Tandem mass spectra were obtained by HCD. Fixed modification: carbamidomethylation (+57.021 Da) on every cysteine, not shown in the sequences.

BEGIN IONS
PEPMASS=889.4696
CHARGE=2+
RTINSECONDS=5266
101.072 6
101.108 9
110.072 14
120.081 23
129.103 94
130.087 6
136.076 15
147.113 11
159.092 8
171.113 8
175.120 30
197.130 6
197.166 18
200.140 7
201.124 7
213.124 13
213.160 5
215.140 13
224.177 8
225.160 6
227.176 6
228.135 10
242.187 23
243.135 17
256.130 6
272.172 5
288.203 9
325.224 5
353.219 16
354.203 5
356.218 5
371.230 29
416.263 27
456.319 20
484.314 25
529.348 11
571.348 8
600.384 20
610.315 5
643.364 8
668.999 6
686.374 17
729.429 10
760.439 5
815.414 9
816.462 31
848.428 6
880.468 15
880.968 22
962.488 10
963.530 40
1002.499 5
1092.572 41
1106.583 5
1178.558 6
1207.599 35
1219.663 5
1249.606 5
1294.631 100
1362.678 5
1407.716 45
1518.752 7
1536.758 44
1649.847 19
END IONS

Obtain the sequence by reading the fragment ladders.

Precursor: m/z 889.4696; charge: 2+; neutral mass: 1776.925 Da.

The y series goes from the C-terminus, and its starting value is water plus a proton (19.018):
y1 175.120: +156.102 = R
y2 288.203: +113.083 = L/I
y 416.263: +128.060 = possibly Q, or A + G (order not shown)
y 529.348: +113.085 = L/I
y 600.384: +71.036 = A
y 729.429: +129.045 = E
y 816.462: +87.033 = S
y 963.530: +147.068 = F
y 1092.572: +129.042 = E
y 1207.599: +115.027 = D
y 1294.631: +87.032 = S
y 1407.716: +113.085 = L/I
y 1536.758: +129.042 = E
y 1649.847: +113.089 = L/I
From the last y ion to the intact peptide (MH+): 128.08 = K

From the N-terminus, the b series, with one proton (1.007) as its origin:
b2 242.187: +241.180 = possibly K + L/I (order not shown)
b3 371.230: +129.043 = E
b4 484.314: +113.084 = L/I
b5 571.348: +87.034 = S
b6 686.374: +115.026 = D
b7 815.414: +129.040 = E
b8 962.488: +147.074 = F
b10 1178.558: +216.070 = possibly D + T, or E + S (order not shown)
b11 1249.606: +71.048 = A
b12 1362.678: +113.072 = L/I

Putting the steps together: KLELSDEFSEAL<128.060>LR. This is not a full sequence. Mass does not tell L from I, so L stands for either.

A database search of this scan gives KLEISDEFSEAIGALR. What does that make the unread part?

128.060 Da is GA, whose residues add up to 128.059.
Total: 1776.926 Da calculated, 1776.925 Da from the precursor.

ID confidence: 99%
Peak annotations: 101.11 a1 | 120.08 F immonium | 171.11 int. IG | 175.12 y1 | 201.12 int. IS | 215.14 int. LE-CO | 224.18 b2-H2O | 225.16 b2-NH3 | 242.19 b2 | 243.14 int. LE | 288.20 y2 | 353.22 b3-H2O | 354.20 b3-NH3 | 356.22 int. LEI | 371.23 b3 | 416.26 y4 | 456.32 a4 | 484.31 b4 | 529.35 y5 | 571.35 b5 | 600.38 y6 | 686.37 b6 | 729.43 y7 | 815.41 b7 | 816.46 y8 | 880.47 p-H2O++ | 880.97 p-NH3++ | 962.49 b8 | 963.53 y9 | 1092.57 y10 | 1178.56 b10 | 1207.60 y11 | 1249.61 b11 | 1294.63 y12 | 1362.68 b12 | 1407.72 y13 | 1518.75 y14-H2O | 1536.76 y14 | 1649.85 y15